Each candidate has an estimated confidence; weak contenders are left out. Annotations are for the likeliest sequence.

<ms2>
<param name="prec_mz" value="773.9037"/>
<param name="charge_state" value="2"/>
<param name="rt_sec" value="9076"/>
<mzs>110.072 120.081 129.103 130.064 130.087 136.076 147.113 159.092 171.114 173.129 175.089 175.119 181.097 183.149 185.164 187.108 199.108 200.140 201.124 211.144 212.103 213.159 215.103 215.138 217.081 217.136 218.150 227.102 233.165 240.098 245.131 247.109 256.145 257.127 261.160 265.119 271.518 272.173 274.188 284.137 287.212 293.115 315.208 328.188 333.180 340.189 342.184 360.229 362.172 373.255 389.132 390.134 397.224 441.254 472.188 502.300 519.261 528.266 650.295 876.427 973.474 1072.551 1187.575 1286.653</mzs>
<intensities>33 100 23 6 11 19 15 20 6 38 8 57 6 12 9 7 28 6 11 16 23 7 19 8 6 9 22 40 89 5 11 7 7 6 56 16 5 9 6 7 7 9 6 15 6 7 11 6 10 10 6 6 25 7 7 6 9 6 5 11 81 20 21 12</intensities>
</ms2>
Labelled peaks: y1 (175.119), y2 (274.188), y3 (373.255), y4 (502.300), y7 (876.427), y8 (973.474), y9 (1072.551), y10 (1187.575), y11 (1286.653), b2 (261.160), b3 (360.229), y9-NH3++ (528.266), a2 (233.165), internal-LV-CO (185.164), internal-VD-CO (187.108), internal-PN (212.103), internal-LV (213.159), internal-VD (215.103), internal-LVD (328.188), internal-MEE (390.134), internal-PNME (472.188), F immonium (120.081)
Ranking:
  FLVDVPNMEEVVR [0.99]
Modifications: none; Chemical formula: C69H111N17O21S; Calculated monoisotopic mass: 1545.7861 Da; Error: +4.3 ppm; Share of listed intensity explained: 52%; Backbone bonds with an ion: 9 of 12; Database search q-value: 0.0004

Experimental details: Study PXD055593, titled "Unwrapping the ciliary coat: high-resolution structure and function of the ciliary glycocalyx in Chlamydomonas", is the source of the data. Derived from Chlamydomonas reinhardtii. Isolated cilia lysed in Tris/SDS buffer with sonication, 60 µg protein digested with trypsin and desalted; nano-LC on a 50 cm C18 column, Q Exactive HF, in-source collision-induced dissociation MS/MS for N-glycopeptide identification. Conditions of this sample: strain: M32; genotype: wild type; material: isolated cilia. The proteins underwent trypsin digestion. MS instrument: Q Exactive HF | fragmentation: HCD.